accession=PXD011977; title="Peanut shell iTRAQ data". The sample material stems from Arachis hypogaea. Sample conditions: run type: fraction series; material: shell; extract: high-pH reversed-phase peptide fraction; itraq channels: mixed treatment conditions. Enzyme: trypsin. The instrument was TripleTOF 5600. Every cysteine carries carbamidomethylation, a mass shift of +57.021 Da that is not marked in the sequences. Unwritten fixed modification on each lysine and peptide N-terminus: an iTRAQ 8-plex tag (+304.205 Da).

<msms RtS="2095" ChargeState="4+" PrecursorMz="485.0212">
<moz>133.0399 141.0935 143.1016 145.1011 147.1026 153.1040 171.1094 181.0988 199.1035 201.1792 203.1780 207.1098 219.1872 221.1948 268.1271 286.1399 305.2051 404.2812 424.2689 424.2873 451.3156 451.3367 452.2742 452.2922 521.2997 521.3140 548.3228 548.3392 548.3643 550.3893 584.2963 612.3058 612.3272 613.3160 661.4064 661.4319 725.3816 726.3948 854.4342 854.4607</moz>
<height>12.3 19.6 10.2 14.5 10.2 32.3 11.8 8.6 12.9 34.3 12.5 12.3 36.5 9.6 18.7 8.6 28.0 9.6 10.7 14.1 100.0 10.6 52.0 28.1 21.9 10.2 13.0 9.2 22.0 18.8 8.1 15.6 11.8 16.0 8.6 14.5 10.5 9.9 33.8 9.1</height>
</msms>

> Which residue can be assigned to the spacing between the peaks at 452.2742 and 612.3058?
The spacing comes out at 160.0316. That corresponds to cysteine (C) with carbamidomethylation, residue mass 160.0306.

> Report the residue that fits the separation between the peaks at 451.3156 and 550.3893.
Taking the difference yields 99.0737, in agreement with valine (V), residue mass 99.0684.

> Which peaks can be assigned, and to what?
451.3156 y1 +K, 550.3893 y2 +V, 452.2742 b1 +F, 612.3058 b2 +C, 725.3816 b3 +L, 854.4342 b4 +E, 424.2873 a1, 268.1271 internal PTS-18, 286.1399 internal PTS

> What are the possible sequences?
FCLEPTSFTVK (prob. 99%)

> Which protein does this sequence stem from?
33 kDa subunit of oxygen evolving system of photosystem II (Ahy_A07g031238, A0A445C3D7), residues 339 to 349 (not unique: other genes encoding it, 3).